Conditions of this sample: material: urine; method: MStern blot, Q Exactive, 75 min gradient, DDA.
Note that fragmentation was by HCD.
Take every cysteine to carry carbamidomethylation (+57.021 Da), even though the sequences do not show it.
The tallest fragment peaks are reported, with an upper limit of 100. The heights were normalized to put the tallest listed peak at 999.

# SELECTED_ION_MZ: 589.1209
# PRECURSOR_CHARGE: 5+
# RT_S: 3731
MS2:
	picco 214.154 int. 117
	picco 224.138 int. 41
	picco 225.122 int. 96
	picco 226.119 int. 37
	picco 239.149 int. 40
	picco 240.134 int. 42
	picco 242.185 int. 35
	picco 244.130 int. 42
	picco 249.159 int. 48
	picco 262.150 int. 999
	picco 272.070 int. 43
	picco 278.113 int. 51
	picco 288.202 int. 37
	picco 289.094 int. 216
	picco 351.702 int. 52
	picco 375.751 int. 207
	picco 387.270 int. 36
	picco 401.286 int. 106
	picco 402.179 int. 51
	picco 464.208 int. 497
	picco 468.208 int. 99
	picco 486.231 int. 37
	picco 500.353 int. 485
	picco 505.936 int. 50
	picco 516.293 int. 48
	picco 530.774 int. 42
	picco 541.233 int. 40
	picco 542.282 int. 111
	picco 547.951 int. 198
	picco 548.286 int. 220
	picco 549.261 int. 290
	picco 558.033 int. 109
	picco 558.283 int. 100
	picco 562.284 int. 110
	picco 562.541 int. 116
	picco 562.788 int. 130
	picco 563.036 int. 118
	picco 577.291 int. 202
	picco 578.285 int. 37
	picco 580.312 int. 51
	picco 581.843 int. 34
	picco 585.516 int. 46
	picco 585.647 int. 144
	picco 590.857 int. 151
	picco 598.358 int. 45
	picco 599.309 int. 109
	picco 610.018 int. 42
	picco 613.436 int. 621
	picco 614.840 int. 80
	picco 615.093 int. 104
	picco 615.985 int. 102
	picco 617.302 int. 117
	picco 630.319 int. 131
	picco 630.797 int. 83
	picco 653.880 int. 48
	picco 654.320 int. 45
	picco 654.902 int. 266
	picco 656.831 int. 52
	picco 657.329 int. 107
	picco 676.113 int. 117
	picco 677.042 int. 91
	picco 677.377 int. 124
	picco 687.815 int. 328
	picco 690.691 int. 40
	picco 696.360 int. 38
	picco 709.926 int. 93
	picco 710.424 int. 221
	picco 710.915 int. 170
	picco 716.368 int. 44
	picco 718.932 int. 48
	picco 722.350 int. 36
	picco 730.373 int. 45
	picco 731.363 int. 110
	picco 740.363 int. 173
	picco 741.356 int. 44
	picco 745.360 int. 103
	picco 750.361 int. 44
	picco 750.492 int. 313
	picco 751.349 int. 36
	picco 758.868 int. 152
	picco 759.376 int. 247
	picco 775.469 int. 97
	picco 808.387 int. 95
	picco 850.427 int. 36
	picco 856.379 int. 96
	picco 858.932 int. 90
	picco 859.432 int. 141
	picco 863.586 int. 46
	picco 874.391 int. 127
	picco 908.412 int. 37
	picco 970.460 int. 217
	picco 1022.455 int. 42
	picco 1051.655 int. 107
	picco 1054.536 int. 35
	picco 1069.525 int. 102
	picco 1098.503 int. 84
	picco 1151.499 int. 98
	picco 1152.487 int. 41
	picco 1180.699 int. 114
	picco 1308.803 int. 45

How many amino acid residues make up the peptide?
Length: 25 residues.

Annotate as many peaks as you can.
288.202 -> y2, 401.286 -> y3, 500.353 -> y4, 613.436 -> y5, 750.492 -> y6, 375.751 -> y6++, 863.586 -> y7, 1051.655 -> y9, 1180.699 -> y10, 590.857 -> y10++, 1308.803 -> y11, 654.902 -> y11++, 718.932 -> y12++, 775.469 -> y13++, 677.042 -> y17+++, 731.363 -> b19+++, 581.843 -> y10-H2O++, 709.926 -> y12-H2O++, 710.424 -> y12-NH3++, 224.138 -> b2-H2O, 225.122 -> b2-NH3, 468.208 -> b4-H2O, 1098.503 -> b10-NH3, 549.261 -> b10-H2O++, 630.797 -> b11-H2O++, 687.815 -> b12-H2O++, 808.387 -> b14-H2O++, 214.154 -> a2, 585.516 -> parent-H2O^5, 677.377 -> y17+++ M+1

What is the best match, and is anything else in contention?
QLEDGRTLSDYNIQKESTLHLVLRL
Confidence: 0.99
Other contenders: none

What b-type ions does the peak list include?
b19.

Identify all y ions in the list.
y2, y3, y4, y5, y6, y7, y9, y10, y11, y12, y13 and y17.

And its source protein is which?
Ubiquitin-ribosomal protein eL40 fusion protein (UBA52, P62987), residues 49 to 73 (shared; other genes: 3).